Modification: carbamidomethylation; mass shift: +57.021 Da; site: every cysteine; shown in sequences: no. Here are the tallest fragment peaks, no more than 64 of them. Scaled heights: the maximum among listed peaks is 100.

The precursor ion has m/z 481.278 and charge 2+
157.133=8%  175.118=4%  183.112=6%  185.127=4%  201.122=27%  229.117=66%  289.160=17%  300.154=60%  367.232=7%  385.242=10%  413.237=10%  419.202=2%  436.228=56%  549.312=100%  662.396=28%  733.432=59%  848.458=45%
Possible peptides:
- IDAILFGGR (prob. 99%)
Molecular formula: C44H72N12O12; Matched intensity: 97%; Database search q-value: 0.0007
Peak annotations:
175.118  y1
289.160  y3
436.228  y4
549.312  y5
662.396  y6
733.432  y7
848.458  y8
229.117  b2
300.154  b3
413.237  b4
419.202  y4-NH3
201.122  a2
385.242  a4
157.133  int AI-CO
185.127  int AI

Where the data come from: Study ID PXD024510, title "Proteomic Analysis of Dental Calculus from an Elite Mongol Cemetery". Sample conditions: organism: Homo sapiens; material: dental calculus (archaeological); extract: SP3 protein extraction, trypsin digest. enzyme=trypsin. Data were collected on Q Exactive.